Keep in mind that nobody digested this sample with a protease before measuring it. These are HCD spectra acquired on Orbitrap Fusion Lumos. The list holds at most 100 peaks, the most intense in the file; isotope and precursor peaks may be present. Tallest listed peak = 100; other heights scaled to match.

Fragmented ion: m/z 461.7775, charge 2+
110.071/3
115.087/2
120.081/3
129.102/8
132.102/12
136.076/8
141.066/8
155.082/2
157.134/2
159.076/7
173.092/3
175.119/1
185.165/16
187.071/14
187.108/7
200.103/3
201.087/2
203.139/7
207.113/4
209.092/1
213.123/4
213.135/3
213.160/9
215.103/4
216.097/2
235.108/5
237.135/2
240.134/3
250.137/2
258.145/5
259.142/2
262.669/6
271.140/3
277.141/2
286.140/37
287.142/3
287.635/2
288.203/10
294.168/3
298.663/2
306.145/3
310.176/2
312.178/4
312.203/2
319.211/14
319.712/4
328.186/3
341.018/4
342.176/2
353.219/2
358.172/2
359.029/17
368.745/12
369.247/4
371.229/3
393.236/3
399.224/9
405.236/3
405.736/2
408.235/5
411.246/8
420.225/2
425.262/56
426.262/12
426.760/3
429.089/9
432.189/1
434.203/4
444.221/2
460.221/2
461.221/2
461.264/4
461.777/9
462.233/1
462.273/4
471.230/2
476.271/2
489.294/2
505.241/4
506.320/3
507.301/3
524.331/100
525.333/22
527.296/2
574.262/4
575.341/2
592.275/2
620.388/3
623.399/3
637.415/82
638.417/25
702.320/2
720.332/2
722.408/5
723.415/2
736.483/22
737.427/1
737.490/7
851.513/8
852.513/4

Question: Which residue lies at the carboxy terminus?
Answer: That is leucine or isoleucine (L/I).

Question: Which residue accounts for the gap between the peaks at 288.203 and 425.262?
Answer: Here the gap is 137.059, a match for histidine (H) with its residue mass of 137.059.

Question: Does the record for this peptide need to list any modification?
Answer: No, none.

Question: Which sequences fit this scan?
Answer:
- ADVIVHRL (prob. 90%)
- ADVLVHRL (prob. 10%)
The sequence fits with Ile and with Leu.

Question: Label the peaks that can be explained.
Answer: 132.102: y1, 288.203: y2, 425.262: y3, 524.331: y4, 262.669: y4²⁺, 637.415: y5, 319.211: y5²⁺, 736.483: y6, 368.745: y6²⁺, 851.513: y7, 187.071: b2, 286.140: b3, 399.224: b4, 408.235: y3-NH3, 506.320: y4-H2O, 507.301: y4-NH3, 620.388: y5-NH3, 159.076: a2, 258.145: a3, 371.229: a4, 461.777: p²⁺, 185.165: int(VI-CO), 187.108: int(DV-CO), 213.160: int(VI), 215.103: int(DV), 237.135: int(VH), 294.168: int(HR), 328.186: int(DVI), 393.236: int(VHR), 110.071: Imm-H, 287.142: b3 isotope, 319.712: y5²⁺ isotope, 369.247: y6²⁺ isotope, 426.262: y3 isotope, 525.333: y4 isotope, 638.417: y5 isotope, 737.490: y6 isotope, 852.513: y7 isotope

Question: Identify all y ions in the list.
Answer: y1, y2, y3, y4, y5, y6 and y7.

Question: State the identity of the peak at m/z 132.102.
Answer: m/z 132.102 represents y1, namely the last residue (L), charge 1+.

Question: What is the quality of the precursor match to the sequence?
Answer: The calculated m/z comes out at 461.7771, for an error of +0.9 ppm.